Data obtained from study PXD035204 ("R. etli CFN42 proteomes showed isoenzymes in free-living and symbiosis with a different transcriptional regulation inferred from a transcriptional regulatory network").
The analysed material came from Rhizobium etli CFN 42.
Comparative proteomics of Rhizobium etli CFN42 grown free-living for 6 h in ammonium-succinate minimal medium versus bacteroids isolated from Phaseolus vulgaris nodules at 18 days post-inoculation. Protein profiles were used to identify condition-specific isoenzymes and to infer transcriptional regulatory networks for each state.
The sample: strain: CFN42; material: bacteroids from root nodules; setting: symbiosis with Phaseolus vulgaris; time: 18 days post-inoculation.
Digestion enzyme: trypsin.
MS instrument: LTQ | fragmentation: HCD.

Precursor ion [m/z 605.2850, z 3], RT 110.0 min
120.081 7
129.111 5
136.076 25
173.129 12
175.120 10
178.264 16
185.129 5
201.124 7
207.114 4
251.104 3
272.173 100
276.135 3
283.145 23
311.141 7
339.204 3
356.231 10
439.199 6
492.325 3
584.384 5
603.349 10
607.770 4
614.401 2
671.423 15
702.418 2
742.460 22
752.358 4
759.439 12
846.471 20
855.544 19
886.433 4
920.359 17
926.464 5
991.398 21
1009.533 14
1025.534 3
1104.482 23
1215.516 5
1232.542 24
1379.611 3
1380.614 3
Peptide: YFQIAPC[+57.0215]FRDEDPR [90%]
Theoretical neutral mass: 1812.8254 Da
Error: +4.3 ppm
Matched intensity: 37%
Bonds covered: 4 of 13
Order not shown by the fragments: Y1-F2, I4-D12
Marked peaks:
120.081 7 imm(F)
129.111 5 none
136.076 25 imm(Y)
173.129 12 none
175.120 10 y1
178.264 16 none
185.129 5 none
201.124 7 none
207.114 4 none
251.104 3 none
272.173 100 y2
276.135 3 none
283.145 23 a2
311.141 7 b2
339.204 3 none
356.231 10 none
439.199 6 b3
492.325 3 none
584.384 5 none
603.349 10 none
607.770 4 none
614.401 2 none
671.423 15 none
702.418 2 none
742.460 22 none
752.358 4 y12 2+
759.439 12 none
846.471 20 none
855.544 19 none
886.433 4 none
920.359 17 none
926.464 5 none
991.398 21 none
1009.533 14 none
1025.534 3 none
1104.482 23 none
1215.516 5 none
1232.542 24 none
1379.611 3 none
1380.614 3 none
Looks chimeric with: SLYSGVSLEVR [z=2] - b2 = 201.124, y5 = 603.349, y6 = 702.418, y7 = 759.439, y8 = 846.471, y9 = 1009.533